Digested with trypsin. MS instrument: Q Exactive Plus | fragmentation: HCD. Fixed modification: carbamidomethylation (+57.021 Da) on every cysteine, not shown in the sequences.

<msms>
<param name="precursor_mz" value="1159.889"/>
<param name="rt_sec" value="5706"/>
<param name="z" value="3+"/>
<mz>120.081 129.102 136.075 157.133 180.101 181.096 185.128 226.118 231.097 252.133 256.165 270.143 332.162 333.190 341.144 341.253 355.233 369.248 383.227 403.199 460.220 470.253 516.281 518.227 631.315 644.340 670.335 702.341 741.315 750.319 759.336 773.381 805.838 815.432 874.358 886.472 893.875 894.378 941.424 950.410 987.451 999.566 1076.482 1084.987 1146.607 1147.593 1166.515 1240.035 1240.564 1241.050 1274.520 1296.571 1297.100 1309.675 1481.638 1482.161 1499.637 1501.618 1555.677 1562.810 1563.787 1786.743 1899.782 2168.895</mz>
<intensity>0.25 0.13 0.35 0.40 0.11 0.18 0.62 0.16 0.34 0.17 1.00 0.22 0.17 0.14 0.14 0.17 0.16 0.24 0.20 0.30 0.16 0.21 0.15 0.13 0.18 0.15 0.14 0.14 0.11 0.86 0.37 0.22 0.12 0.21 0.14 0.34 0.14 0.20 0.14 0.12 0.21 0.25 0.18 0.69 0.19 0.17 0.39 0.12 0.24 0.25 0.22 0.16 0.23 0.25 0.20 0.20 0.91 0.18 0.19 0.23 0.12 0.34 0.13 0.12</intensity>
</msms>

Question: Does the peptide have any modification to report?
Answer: Yes, the peptide carries oxidation on M5.

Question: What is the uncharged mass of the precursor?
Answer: The calculation (m/z − 1.00728) × 3 returns 3476.645 Da.

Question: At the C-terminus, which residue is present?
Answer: Lysine (K)

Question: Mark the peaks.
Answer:
y(2) +WK	333.190
y(3) +H	470.253
y(6) +SSD	759.336
y(7) +D	874.358
y(8) +L	987.451
y(11) +DGD	1274.520
y(13) +PQ	1499.637
y(13)^2+	750.319
y(16) +GTE	1786.743
y(16)^2+	893.875
y(17)^2+ +I	950.410
y(20)^2+ +PTA	1084.987
y(21)^2+ +Y	1166.515
y(22)^2+ +F	1240.035
y(23)^2+ +L	1296.571
b(2) +AL	185.128
b(3) +A	256.165
b(4) +L	369.248
b(5) +M(ox)	516.281
b(7) +GA	644.340
b(8) +E	773.381
b(9) +L	886.472
b(11) +LF	1146.607
b(12) +Y	1309.675
y(1)-H2O	129.102
y(13)-H2O	1481.638
y(13)-H2O^2+	741.315
y(14)-H2O^2+	805.838
y(17)-H2O^2+	941.424
y(20)-NH3^2+	1076.482
a(2)	157.133
a(4)	341.253
PQ internal	226.118
TE internal	231.097
PTA-H2O internal	252.133
PTA internal	270.143
ALM(ox) internal	332.162
PQD internal	341.144
PTAI internal	383.227
immonium F	120.081
immonium Y	136.075
y(16)^2+ isotope	894.378

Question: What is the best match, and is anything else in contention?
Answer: ALALM(ox)GAELLFYPTAIGTEPQDGDLDSSDHWK
Probability correct: 99%
Lower-ranked matches: none in contention

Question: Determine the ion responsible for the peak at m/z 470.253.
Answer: That peak, m/z 470.253, is y(3): the last 3 residues (HWK), charge 1+.

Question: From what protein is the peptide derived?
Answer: CN hydrolase domain-containing protein (AXG93_4461s1350, A0A176WS86), residues 237 to 268 (other genes whose proteins hold it: 1).